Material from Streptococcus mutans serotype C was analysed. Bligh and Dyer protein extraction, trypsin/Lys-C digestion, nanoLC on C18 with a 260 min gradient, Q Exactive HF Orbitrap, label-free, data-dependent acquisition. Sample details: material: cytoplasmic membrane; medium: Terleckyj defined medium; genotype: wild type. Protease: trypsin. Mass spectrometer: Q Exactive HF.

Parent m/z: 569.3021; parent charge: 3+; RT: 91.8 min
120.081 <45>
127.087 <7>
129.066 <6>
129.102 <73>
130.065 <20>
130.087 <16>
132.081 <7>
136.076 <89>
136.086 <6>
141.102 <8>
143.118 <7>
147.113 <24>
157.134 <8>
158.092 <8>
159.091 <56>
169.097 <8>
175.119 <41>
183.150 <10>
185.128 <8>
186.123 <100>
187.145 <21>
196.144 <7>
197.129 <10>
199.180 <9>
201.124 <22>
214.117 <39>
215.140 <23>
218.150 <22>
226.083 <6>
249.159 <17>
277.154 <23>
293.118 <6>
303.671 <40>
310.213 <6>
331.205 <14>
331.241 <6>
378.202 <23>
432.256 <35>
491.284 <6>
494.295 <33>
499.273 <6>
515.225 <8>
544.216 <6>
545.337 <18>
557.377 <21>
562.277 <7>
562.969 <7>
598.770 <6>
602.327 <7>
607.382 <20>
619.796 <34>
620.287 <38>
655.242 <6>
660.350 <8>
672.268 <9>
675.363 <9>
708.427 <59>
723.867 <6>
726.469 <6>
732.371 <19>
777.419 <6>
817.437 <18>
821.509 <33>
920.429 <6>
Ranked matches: {"NVWDNQQITIYLAK": "very high, 99%"}
Modified residues: none | Calculated mass: 1704.8835 Da | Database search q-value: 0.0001 | Precursor neutral mass: 1704.884 Da
Annotated peaks:
129.102 → y1-H2O+
130.087 → y1-NH3+
136.076 → imm(Y)
147.113 → y1+
157.134 → internal-LA-CO
159.091 → imm(W)
185.128 → internal-LA
186.123 → a2+
187.145 → internal-IT-CO
197.129 → internal-IT-H2O
201.124 → y2-NH3+
214.117 → b2+
215.140 → internal-IT
218.150 → y2+
249.159 → internal-IY-CO
277.154 → internal-IY
378.202 → internal-TIY
491.284 → internal-ITIY
494.295 → y4+
515.225 → b4+
544.216 → internal-WDNQ
607.382 → y5+
708.427 → y6+
821.509 → y7+